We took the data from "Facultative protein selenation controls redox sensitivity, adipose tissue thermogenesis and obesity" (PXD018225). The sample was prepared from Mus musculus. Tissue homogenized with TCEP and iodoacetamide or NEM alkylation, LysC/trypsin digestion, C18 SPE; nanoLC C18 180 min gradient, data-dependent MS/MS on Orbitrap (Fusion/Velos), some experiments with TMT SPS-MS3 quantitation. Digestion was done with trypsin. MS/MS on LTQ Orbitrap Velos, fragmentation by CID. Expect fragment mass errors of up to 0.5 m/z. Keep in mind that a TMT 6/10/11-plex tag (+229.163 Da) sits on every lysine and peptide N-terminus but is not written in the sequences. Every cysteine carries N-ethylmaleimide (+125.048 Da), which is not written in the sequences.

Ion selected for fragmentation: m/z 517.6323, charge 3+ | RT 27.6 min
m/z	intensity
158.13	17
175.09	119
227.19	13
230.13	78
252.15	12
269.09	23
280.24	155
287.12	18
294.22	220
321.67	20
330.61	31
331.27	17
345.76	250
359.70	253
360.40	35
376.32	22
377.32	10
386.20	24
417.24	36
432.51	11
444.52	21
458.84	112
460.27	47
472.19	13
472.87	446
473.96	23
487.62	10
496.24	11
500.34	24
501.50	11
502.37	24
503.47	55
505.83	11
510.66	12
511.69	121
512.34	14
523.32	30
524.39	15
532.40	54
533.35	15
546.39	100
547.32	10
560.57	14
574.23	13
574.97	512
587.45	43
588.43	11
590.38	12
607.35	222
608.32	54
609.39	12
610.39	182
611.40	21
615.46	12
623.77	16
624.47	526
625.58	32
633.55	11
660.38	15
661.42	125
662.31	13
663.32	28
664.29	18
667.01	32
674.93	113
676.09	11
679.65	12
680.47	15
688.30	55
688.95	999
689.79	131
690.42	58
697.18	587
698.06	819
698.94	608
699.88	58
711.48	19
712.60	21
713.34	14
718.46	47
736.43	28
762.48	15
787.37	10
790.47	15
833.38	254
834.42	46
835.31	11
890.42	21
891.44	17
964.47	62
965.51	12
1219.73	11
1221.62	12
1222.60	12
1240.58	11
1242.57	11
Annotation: 175.09 y1, 294.22 b1 2+, 359.70 b2 2+ or y6-H2O 2+, 386.20 y3-NH3, 417.24 y7 2+, 460.27 y4, 472.87 b4 2+, 511.69 parent-H2O 3+, 546.39 b5 2+, 574.97 b6 2+, 587.45 b1, 588.43 b1 13C, 607.35 y5, 608.32 y5 13C, 624.47 b7 2+, 688.95 b8 2+, 690.42 a2, 718.46 b2, 736.43 y6, 833.38 y7, 834.42 y7 13C, 964.47 y8, 965.51 y8 13C
Peptide: KMPEFGVER
Confidence: confident
Modified residues: only the fixed ones; Elemental formula: C64[13C]8H117N15[15N]2O18S; Monoisotopic mass: 1549.8692 Da; Mass error: +3.8 ppm; Backbone bonds with an ion: 8 of 8; Organism: Mus musculus; Neutral mass: 1549.875 Da